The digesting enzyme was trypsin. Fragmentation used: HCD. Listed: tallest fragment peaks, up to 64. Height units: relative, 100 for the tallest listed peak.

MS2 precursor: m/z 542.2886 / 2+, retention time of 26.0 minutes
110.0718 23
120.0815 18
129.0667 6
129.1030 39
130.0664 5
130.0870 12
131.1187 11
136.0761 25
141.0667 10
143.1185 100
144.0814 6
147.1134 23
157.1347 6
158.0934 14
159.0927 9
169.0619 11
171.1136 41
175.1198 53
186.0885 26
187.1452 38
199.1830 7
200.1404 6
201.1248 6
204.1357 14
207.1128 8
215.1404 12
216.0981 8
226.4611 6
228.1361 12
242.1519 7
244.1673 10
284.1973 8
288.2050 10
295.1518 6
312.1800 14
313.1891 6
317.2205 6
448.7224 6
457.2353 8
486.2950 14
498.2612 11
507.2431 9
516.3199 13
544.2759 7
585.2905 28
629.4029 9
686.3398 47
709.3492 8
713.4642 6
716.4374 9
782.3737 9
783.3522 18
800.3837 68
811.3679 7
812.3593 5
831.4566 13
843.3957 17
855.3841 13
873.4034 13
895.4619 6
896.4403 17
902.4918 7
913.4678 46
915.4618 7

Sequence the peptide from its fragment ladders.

With m/z 542.2886 and charge 2+, the precursor has a neutral mass of 1082.563 Da.

Beginning at water plus a proton (19.018), read the y ions from the C-terminus:
y1 175.1198: +156.1020 = R
y2 312.1800: +137.0602 = H
y3 498.2612: +186.0812 = W
y4 585.2905: +87.0293 = S
y5 686.3398: +101.0493 = T
y6 800.3837: +114.0439 = N
y7 913.4678: +113.0841 = L/I
Remaining mass between the last y ion and MH+: 170.10 = possibly A + V, or G + L/I

b ions, from the N-terminus, starting at a proton (1.007):
b2 171.1136: +170.1063 = possibly A + V, or G + L/I
b3 284.1973: +113.0837 = L/I

That gives {170.1063}LNTSWHR; these steps do not settle the rest. Each L may be isoleucine.

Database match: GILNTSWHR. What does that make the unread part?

GI accounts for the 170.1063 gap (calc. 170.106).
The peptide's calculated mass is 1082.562 Da.

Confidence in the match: 0.99
Fragment ions: imm(H) = 110.0718, a2 = 143.1185, y1-NH3 = 158.0934, imm(W) = 159.0927, b2 = 171.1136, y1 = 175.1198, LN-CO internal = 200.1404, NT internal = 216.0981, LN internal = 228.1361, b3 = 284.1973, y2-NH3 = 295.1518, y2 = 312.1800, y7-NH3(2+) = 448.7224, y7(2+) = 457.2353, y3 = 498.2612, y4 = 585.2905, y5 = 686.3398, y6-H2O = 782.3737, y6-NH3 = 783.3522, y6 = 800.3837, y7-H2O = 895.4619, y7-NH3 = 896.4403, y7 = 913.4678